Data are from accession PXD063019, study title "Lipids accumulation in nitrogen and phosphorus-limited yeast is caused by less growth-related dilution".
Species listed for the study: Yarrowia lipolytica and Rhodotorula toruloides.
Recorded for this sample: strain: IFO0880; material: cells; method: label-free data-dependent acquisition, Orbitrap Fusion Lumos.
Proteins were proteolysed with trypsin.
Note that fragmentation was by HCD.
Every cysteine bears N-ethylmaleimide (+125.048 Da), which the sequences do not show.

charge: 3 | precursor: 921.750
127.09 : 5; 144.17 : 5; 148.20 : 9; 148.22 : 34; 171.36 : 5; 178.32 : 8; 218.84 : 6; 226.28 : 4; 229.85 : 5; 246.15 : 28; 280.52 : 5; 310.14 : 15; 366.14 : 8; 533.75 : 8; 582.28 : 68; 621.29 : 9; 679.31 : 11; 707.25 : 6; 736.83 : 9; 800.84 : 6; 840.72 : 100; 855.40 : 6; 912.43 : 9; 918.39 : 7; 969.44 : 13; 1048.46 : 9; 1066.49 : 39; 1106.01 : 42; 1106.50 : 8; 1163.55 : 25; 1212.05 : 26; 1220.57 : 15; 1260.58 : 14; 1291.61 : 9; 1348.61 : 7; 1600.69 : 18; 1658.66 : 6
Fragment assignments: 246.15 (y2) | 310.14 (internal PPD) | 533.75 (y10^2) | 582.28 (y11^2) | 621.29 (y5) | 736.83 (b14^2) | 800.84 (b16^2) | 840.72 (y24^3) | 855.40 (y7) | 912.43 (y8) | 969.44 (y9) | 1066.49 (y10) | 1106.01 (y21^2) | 1163.55 (y11) | 1212.05 (y23^2) | 1220.57 (y12) | 1260.58 (y24^2) | 1291.61 (y13) | 1600.69 (b16)
Likeliest peptide: N(+0.98)GAPPDPYGRDPYAAGPPGGYAPYDAR (confidence 40%) or other (confidence 60%)
Measured neutral mass: 2762.228 Da